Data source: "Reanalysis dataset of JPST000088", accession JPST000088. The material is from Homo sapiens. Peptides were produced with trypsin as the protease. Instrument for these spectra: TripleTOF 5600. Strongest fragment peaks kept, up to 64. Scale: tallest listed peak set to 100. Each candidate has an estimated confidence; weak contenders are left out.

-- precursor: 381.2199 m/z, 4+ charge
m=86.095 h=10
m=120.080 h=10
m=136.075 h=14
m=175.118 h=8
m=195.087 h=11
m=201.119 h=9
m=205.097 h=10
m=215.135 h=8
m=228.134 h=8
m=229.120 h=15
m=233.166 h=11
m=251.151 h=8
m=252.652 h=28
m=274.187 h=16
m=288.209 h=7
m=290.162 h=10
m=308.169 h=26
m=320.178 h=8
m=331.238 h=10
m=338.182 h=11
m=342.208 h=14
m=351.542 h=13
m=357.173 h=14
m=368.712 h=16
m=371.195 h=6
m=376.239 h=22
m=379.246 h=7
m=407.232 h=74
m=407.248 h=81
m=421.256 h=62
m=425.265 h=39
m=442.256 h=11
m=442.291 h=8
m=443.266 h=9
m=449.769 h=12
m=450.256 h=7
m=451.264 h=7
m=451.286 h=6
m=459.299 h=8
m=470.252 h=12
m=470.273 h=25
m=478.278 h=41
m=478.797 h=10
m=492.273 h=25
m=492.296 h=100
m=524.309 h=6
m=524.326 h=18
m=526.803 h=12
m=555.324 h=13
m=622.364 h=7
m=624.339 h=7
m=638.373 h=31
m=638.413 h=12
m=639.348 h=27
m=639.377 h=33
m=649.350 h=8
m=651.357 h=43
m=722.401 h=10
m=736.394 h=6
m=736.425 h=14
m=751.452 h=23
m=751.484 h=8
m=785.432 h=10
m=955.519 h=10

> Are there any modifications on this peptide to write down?
The answer is no.

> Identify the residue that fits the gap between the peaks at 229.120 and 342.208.
Gap: 113.088 | Match: leucine or isoleucine (L/I) | Residue mass: 113.084

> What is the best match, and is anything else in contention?
VEIAGPGFINVHLR
Certainty: 0.99

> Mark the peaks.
{"175.118": "y1+", "288.209": "y2+", "425.265": "y3+", "524.326": "y4+", "638.373": "y5+", "751.452": "y6+", "376.239": "y6++", "449.769": "y7++", "478.278": "y8++", "526.803": "y9++", "351.542": "y9+++", "555.324": "y10++", "229.120": "b2+", "342.208": "b3+", "470.252": "b5+", "624.339": "b7+", "371.195": "EIAG internal", "86.095": "imm L/I", "120.080": "imm F"}